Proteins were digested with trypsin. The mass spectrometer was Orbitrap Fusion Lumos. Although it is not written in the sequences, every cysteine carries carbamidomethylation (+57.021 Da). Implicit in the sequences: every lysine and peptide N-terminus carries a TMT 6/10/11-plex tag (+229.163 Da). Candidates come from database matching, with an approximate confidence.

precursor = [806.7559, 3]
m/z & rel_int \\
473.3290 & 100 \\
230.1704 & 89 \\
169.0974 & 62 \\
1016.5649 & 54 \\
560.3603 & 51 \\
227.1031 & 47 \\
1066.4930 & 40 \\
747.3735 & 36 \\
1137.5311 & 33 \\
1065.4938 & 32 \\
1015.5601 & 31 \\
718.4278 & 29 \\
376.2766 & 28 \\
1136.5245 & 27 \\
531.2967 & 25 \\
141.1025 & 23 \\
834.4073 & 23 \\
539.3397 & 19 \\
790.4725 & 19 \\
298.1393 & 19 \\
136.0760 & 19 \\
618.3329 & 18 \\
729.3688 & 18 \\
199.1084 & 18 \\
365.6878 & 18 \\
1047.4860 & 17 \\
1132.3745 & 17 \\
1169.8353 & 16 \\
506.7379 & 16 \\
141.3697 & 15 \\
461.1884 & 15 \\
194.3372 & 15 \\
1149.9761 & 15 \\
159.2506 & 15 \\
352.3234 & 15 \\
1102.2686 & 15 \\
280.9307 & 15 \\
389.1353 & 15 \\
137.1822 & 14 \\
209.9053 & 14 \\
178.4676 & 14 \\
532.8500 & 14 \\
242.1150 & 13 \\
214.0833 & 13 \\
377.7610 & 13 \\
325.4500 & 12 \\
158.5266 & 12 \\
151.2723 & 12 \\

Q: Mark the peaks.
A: 376.2766 = y1 +K, 473.3290 = y2 +P, 560.3603 = y3 +S, 718.4278 = y5 +SA, 1015.5601 = y8 +PEA, 531.2967 = b3 +AET, 618.3329 = b4 +S, 747.3735 = b5 +E, 834.4073 = b6 +S, 1065.4938 = b9 +SGS, 1136.5245 = b10 +A, 729.3688 = b5-H2O, 1047.4860 = b9-H2O, 298.1393 = internal PEA, 230.1704 = intact tag, 1066.4930 = b9 iso1, 1137.5311 = b10 iso1

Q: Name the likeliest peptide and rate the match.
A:
- AETSESSGSAPAVPEASASPK | firm

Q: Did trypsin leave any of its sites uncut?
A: Missed sites: 0.

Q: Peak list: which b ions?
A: b3, b4, b5, b6, b9 and b10.

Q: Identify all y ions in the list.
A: y1, y2, y3, y5 and y8.